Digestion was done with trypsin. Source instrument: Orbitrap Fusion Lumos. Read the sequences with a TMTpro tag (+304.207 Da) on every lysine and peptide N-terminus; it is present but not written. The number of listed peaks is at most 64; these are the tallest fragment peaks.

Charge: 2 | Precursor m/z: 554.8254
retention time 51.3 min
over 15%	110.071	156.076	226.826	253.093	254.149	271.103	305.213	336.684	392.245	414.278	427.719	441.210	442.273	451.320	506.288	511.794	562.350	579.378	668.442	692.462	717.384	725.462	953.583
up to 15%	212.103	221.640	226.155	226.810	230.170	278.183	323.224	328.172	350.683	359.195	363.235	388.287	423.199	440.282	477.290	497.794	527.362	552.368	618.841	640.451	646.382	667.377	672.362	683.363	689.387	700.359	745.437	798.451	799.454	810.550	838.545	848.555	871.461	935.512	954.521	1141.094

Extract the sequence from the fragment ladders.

Given a precursor m/z of 554.8254 and a charge of 2+, the neutral mass equals 1107.636 Da.

y ladder from the C-terminus, baseline water + proton = 19.018:
y1 156.076: +137.058 = H
y2 271.103: +115.027 = D
y4 441.210: +170.107 = a gap that could be A + V, or G + L/I
y6 667.377: +226.167 = maybe L/I + L/I
Final y -> MH+: 441.27 = H with the terminal +304.21

Series: b; read from: N-terminus; start: a proton (1.007):
b1 442.273: +441.266 = H with the terminal +304.21
b3 668.442: +226.169 = maybe L/I + L/I
b4 725.462: +57.020 = G
b5 838.545: +113.083 = L/I
Whole peptide (MH+, less water) minus the last b ion: 252.09 = a gap that could be D + H

Putting the steps together: H{226.169}GLDH. This is not a full sequence. Mass does not tell L from I, so L stands for either.

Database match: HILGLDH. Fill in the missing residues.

226.169 = IL (calculated 226.168)
Whole peptide: calculated 1107.636 Da, measured 1107.636.

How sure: high, 95%
Labelled peaks:
110.071,imm. H
156.076,y1
212.103,y4-H2O++
253.093,y2-H2O
271.103,y2
305.213,cleaved tag
363.235,b4++
414.278,a1
423.199,y4-H2O
441.210,y4
442.273,b1
477.290,b6++
527.362,a2
640.451,a3
667.377,y6
668.442,b3
725.462,b4
810.550,a5
838.545,b5